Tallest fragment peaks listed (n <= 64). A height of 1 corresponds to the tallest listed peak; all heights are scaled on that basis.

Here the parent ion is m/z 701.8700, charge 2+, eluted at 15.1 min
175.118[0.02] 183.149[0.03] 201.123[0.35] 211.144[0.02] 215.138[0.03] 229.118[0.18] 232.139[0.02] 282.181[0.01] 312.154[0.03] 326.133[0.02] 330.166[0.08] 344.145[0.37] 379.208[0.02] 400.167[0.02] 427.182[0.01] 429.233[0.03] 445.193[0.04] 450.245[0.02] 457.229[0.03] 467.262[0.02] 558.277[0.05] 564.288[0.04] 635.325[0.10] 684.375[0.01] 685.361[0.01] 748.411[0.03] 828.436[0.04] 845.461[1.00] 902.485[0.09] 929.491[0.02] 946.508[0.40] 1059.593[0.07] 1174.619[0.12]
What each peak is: 175.118 (y1 +R); 232.139 (y2 +G); 379.208 (y3 +F); 450.245 (y4 +A); 564.288 (y5 +N); 635.325 (y6 +A); 748.411 (y7 +I); 845.461 (y8 +P); 946.508 (y9 +T); 1059.593 (y10 +I); 1174.619 (y11 +D); 229.118 (b2 +DI); 344.145 (b3 +D); 457.229 (b4 +I); 558.277 (b5 +T); 828.436 (y8-NH3); 929.491 (y9-NH3); 326.133 (b3-H2O); 201.123 (a2); 429.233 (a4); 183.149 (internal PI-CO); 211.144 (internal PI); 215.138 (internal IT); 282.181 (internal PIA); 312.154 (internal DIT-H2O); 330.166 (internal DIT); 467.262 (internal PIANA)
Best candidate: DIDITPIANAFGR [0.99]
Mods: none
Molecular formula: C62H99N17O20
Precursor error: +0.2 ppm
Explained intensity: 94%
Precursor neutral mass: 1401.725 Da

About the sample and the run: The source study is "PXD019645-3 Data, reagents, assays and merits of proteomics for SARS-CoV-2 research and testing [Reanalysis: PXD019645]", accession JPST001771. Conditions of this sample: material: cells. Protease for the digest: trypsin. Measurements were performed with Orbitrap Fusion Lumos as the instrument.